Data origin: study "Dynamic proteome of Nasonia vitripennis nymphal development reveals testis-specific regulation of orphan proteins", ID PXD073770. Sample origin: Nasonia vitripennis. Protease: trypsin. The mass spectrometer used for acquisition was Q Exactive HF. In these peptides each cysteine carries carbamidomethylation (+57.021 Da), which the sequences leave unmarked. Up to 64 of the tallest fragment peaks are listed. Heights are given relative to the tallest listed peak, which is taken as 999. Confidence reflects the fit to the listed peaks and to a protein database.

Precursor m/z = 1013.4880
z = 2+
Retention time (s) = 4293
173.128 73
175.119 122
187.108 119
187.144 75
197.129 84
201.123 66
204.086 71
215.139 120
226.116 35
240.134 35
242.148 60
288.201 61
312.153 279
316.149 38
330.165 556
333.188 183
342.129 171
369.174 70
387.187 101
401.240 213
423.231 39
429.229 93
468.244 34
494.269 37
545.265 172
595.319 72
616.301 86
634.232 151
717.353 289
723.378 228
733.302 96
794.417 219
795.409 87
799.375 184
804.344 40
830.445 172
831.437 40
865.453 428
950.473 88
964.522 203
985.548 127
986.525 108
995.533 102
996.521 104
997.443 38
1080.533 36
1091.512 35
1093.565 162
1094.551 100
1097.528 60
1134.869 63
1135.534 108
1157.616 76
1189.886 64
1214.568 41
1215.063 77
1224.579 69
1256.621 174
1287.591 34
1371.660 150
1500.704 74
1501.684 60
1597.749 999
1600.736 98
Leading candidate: ITDVPEDYEVAAGATATFR
Posterior probability: 0.99
Mods: none; Explained intensity: 61%
Explained peaks: y1 = 175.119; a2 = 187.144; b2-H2O = 197.129; b2 = 215.139; VAA internal = 242.148; b3-H2O = 312.153; TDV internal = 316.149; b3 = 330.165; PED internal = 342.129; a4 = 401.240; y3 = 423.231; b4 = 429.229; y4 = 494.269; y5 = 595.319; PEDYE internal = 634.232; y7 = 723.378; PEDYEV internal = 733.302; y8 = 794.417; y15²⁺ = 799.375; y9 = 865.453; y10 = 964.522; y11 = 1093.565; b11-H2O = 1214.568; y12 = 1256.621; y13 = 1371.660; y14 = 1500.704; y15 = 1597.749